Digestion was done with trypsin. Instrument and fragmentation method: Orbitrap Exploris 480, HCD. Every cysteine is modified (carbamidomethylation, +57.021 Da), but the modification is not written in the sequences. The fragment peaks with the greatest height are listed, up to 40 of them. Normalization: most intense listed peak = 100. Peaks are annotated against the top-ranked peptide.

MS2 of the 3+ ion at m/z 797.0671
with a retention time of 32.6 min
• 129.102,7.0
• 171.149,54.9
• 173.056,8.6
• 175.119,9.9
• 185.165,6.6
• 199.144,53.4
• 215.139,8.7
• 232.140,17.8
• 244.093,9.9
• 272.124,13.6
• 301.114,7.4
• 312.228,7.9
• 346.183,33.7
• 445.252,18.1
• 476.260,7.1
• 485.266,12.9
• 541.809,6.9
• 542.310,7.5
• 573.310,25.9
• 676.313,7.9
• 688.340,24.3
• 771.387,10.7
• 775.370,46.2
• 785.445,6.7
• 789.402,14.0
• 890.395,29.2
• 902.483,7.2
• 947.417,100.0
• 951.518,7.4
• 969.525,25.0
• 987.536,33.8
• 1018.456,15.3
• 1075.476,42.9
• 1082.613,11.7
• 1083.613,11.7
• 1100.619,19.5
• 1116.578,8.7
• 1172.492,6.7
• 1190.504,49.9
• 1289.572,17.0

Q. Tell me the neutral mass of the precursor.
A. The calculation (m/z − 1.00728) × 3 returns 2388.179 Da.

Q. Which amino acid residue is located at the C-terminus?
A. Residue: arginine (R).

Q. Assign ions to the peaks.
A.
| m/z | ion |
|---|---|
| 175.119 | y1 +R |
| 232.140 | y2 +G |
| 346.183 | y3 +N |
| 445.252 | y4 +V |
| 573.310 | y5 +Q |
| 688.340 | y6 +D |
| 775.370 | y7 +S |
| 890.395 | y8 +D |
| 947.417 | y9 +G |
| 1018.456 | y10 +A |
| 1075.476 | y11 +G |
| 1190.504 | y12 +D |
| 1289.572 | y13 +V |
| 199.144 | b2 +VV |
| 312.228 | b3 +I |
| 785.445 | b7 |
| 987.536 | b9 +TT |
| 1100.619 | b10 +I |
| 1172.492 | y12-18 |
| 969.525 | b9-18 |
| 485.266 | b9-18^2 |
| 1082.613 | b10-18 |
| 541.809 | b10-18^2 |
| 171.149 | a2 |
| 173.056 | internal DG |
| 215.139 | internal IT |
| 244.093 | internal DQ |
| 272.124 | internal VDG |
| 301.114 | internal DGAG |
| 542.310 | b10-18^2 13C |
| 1083.613 | b10-18 13C |

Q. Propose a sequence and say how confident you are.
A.
1. VVITKDETTIVDGAGDSDQVNGR (near certain)

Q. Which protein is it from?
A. Chaperonin GroEL (groL, A0A2A2UKJ4, Streptomyces albidoflavus), residues 321 to 343.

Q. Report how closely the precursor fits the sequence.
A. A theoretical m/z of 797.0662 puts the error at +1.1 ppm.

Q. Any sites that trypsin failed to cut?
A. Yes: after K5 (1 in all).